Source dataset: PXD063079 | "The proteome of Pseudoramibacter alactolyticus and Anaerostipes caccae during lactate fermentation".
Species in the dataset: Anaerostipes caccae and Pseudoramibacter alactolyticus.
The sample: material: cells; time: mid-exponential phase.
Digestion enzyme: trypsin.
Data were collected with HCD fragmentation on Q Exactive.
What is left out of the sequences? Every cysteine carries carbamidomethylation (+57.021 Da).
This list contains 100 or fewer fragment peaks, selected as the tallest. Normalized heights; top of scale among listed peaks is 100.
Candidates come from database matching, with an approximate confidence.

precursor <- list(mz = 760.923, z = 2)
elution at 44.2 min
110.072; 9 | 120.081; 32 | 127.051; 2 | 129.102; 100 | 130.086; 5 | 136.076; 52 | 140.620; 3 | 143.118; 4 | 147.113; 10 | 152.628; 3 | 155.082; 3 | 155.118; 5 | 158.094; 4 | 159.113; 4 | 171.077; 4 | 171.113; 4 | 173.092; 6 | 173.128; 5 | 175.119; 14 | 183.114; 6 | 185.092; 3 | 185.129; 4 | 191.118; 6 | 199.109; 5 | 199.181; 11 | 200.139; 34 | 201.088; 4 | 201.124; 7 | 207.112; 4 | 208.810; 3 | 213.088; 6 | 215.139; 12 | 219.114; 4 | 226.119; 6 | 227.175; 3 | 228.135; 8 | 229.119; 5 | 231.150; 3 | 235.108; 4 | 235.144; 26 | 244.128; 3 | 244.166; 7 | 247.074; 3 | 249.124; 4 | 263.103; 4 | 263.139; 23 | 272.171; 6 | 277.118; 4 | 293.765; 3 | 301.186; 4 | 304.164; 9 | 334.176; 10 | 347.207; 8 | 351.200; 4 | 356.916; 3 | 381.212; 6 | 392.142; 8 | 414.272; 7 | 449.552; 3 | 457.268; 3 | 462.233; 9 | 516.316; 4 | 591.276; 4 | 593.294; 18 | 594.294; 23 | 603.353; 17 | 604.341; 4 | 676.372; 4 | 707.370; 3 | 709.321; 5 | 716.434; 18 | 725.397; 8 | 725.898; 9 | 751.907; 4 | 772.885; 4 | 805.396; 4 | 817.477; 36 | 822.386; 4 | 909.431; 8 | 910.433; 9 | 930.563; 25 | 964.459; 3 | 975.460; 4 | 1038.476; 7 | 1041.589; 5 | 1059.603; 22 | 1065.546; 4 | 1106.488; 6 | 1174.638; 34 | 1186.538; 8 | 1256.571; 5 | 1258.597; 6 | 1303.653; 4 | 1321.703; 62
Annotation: 175.119 is y1; 304.164 is y2; 516.316 is y4; 603.353 is y5; 716.434 is y6; 817.477 is y7; 930.563 is y8; 1059.603 is y9; 1174.638 is y10; 1321.703 is y11; 725.397 is y12^2+; 200.139 is b2; 347.207 is b3; 462.233 is b4; 591.276 is b5; 805.396 is b7; 158.094 is y1-NH3; 457.268 is y8-NH3^2+; 1041.589 is y9-H2O; 183.114 is b2-NH3; 751.907 is p-H2O^2+; 392.142 is int(FDE); 120.081 is imm F; 725.898 is y12^2+ isotope
Peptide matches:
- AKFDELTLSLVER	99%
Mods: none
Explained intensity: 40%
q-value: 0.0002
From protein: Chaperone protein DnaK (dnaK, B0ME07)
Protein positions: 274-286
Taxon: Anaerostipes caccae
Observed mass: 1519.831 Da